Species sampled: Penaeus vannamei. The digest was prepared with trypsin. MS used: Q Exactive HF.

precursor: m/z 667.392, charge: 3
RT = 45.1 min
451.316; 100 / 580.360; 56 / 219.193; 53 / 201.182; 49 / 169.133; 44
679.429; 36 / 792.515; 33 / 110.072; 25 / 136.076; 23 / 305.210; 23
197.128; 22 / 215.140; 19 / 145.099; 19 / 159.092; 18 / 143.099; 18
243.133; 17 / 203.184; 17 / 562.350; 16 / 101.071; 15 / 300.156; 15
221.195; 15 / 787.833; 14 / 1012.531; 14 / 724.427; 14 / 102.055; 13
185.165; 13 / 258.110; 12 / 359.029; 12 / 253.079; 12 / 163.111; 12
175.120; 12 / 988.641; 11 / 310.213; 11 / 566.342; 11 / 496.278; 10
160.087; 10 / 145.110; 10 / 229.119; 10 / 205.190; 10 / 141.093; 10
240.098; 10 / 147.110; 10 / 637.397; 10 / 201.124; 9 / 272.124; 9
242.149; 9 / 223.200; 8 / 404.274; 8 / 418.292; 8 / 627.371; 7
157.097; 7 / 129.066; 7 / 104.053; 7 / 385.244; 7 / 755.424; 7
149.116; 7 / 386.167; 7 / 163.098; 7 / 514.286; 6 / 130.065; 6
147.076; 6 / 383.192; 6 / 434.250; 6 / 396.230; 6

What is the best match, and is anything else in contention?
LEGLTLQEQPVLVEK(itraq8)
Probability correct: 99%
Could also be: none in contention

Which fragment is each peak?
451.316 is y1 | 580.360 is y2 | 679.429 is y3 | 792.515 is y4 | 305.210 is intact tag | 215.140 is a2 | 243.133 is b2 | 562.350 is y2-H2O | 101.071 is immonium Q | 300.156 is b3 | 1012.531 is b9 | 102.055 is immonium E | 988.641 is y6 | 310.213 is internal PVL | 496.278 is b5-H2O | 627.371 is b6 | 385.244 is internal GLTL | 755.424 is b7 | 386.167 is internal QEQ | 514.286 is b5

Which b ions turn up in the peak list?
b2, b3, b5, b6, b7 and b9.

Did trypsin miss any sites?
Missed sites: 0.

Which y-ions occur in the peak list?
y1, y2, y3, y4 and y6.

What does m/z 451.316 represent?
You are looking at y1 at m/z 451.316, which corresponds to the last residue (K), charge 1+.